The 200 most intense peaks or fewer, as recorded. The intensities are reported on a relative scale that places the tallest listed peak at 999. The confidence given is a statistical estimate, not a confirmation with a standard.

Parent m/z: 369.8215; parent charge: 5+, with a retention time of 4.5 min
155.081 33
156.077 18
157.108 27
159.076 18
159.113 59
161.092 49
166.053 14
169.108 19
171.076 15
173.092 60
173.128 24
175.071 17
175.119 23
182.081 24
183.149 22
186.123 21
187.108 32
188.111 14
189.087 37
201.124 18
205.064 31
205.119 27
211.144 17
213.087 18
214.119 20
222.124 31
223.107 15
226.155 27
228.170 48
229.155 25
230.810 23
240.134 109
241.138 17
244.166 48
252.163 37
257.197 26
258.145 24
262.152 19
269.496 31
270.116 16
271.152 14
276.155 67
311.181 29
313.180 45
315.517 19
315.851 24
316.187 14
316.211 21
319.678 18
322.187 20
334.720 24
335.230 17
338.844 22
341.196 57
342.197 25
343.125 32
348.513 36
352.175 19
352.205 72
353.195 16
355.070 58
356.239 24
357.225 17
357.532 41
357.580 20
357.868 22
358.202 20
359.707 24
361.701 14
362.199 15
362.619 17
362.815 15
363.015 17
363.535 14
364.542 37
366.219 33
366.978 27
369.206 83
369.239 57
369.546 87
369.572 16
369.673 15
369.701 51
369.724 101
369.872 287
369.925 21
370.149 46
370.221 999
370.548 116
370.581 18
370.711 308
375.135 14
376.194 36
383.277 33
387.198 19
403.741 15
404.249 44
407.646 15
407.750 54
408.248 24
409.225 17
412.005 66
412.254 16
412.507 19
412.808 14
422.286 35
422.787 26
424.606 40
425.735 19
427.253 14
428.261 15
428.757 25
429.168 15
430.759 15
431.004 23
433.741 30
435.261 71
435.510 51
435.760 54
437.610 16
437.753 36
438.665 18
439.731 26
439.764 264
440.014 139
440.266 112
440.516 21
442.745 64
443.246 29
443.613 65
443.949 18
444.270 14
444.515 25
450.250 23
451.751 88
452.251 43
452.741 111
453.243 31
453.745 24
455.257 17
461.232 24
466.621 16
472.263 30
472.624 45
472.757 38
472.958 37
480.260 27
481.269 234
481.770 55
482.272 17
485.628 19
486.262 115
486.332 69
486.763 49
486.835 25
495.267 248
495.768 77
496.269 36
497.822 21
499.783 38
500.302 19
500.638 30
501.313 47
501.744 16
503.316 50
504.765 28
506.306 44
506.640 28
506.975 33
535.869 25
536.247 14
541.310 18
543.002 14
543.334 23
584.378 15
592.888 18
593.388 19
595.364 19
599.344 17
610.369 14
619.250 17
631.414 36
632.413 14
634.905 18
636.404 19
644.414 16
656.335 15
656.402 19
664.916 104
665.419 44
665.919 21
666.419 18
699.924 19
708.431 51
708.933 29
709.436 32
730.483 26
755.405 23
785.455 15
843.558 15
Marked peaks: 276.155 is y2; 404.249 is y3; 503.316 is y4; 252.163 is y4++; 631.414 is y5; 316.211 is y5++; 211.144 is y5+++; 730.483 is y6; 244.166 is y6+++; 843.558 is y7; 422.286 is y7++; 486.332 is y8++; 535.869 is y9++; 357.580 is y9+++; 592.888 is y10++; 636.404 is y11++; 424.606 is y11+++; 664.916 is y12++; 443.613 is y12+++; 708.431 is y13++; 472.624 is y13+++; 506.306 is y14+++; 258.145 is y2-H2O; 584.378 is y10-NH3++; 656.402 is y12-NH3++; 699.924 is y13-NH3++; 173.092 is a2; 366.219 is p-H2O^5; 422.787 is y7++ M+1; 443.949 is y12+++ M+1; 472.958 is y13+++ M+1; 486.835 is y8++ M+1; 506.640 is y14+++ M+1; 506.975 is y14+++ M+2; 593.388 is y10++ M+1; 632.413 is y5 M+1; 665.419 is y12++ M+1; 665.919 is y12++ M+2; 666.419 is y12++ M+3; 708.933 is y13++ M+1; 709.436 is y13++ M+2
Peptide: AEKTSGSNVKIVKVKKE
Estimated confidence: 99%
Modified residues: none; Chemical formula: C80H145N23O26; Calculated mass: 1844.0731 Da; Error: -1.1 ppm; Cleavages seen: 13 of 16; Protein: ATP synthase F(1) complex subunit epsilon, mitochondrial (ATP5F1E, P56381); Location: 35-51; Order not shown by the fragments: A1-K3, K16-E17

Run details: The sample was taken from Homo sapiens. Sample conditions: strain: LP-1; material: cell line MHC class I immunopeptides; extract: 35% acetonitrile C18 elution. Which protease was used? None; the peptides were measured undigested. Instrument and fragmentation method: Q Exactive, HCD.